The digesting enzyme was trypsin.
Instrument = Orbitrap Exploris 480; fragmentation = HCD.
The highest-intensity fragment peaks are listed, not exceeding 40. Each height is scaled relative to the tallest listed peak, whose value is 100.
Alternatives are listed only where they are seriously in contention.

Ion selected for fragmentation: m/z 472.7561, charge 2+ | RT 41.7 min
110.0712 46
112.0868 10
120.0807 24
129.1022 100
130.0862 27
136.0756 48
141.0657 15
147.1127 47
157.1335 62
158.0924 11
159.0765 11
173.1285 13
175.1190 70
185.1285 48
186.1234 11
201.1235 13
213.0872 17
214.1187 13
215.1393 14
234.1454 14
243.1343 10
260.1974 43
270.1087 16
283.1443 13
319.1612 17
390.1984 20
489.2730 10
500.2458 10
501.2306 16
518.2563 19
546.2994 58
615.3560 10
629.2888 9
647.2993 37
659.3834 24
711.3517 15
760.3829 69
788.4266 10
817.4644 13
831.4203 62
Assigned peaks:
- y(1) +K, 147.1127
- y(3) +GD, 319.1612
- y(4) +A, 390.1984
- y(5) +Q, 518.2563
- y(6) +E, 647.2993
- y(7) +L, 760.3829
- y(8) +A, 831.4203
- b(2) +IA, 185.1285
- y(1)-H2O, 129.1022
- y(1)-NH3, 130.0862
- y(5)-H2O, 500.2458
- y(5)-NH3, 501.2306
- y(6)-H2O, 629.2888
- a(2), 157.1335
- internal-LE-CO, 215.1393
- internal-LE, 243.1343
Leading candidate: IALEQAGDK
Probability: 0.99
Modifications: none
Molecular formula: C40H69N11O15
Theoretical neutral mass: 943.4975 Da
Share of listed intensity explained: 52%
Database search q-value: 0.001
Observed mass: 943.498 Da